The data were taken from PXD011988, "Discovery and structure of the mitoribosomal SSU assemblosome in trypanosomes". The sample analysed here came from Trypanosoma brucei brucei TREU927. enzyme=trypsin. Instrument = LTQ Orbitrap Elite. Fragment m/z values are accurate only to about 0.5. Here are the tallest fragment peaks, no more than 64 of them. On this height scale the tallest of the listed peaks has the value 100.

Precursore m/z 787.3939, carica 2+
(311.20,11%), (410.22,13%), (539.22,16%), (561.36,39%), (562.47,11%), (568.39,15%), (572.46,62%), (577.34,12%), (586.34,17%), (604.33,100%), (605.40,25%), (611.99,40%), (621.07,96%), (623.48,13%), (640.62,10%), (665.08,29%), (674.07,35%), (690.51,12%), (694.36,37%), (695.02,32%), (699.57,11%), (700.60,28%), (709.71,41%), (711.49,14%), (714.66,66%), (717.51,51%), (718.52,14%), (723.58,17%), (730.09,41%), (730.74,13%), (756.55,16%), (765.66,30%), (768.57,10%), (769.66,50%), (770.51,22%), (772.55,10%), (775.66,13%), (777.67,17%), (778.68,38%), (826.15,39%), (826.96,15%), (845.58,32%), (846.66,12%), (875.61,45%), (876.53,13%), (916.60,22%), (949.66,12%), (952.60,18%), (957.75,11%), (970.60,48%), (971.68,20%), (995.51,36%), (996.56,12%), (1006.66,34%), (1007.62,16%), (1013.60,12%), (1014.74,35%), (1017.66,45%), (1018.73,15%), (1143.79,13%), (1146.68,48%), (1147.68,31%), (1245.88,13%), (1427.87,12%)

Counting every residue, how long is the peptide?
14 amino acid residues.

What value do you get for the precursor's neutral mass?
1572.773 Da = 2 × (m/z − 1.00728).

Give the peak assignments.
* 561.36 = y5
* 562.47 = y5 isotope
* 568.39 = b5
* 572.46 = y10++
* 621.07 = y11++
* 690.51 = y6
* 694.36 = y12++
* 756.55 = b7
* 778.68 = parent-H2O++
* 949.66 = y8
* 995.51 = b9-H2O
* 996.56 = b9-H2O isotope
* 1006.66 = y9
* 1007.62 = y9 isotope
* 1013.60 = b9
* 1143.79 = y10
* 1427.87 = b13

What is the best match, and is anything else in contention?
GEFPHGMKEPAFVK, 0.99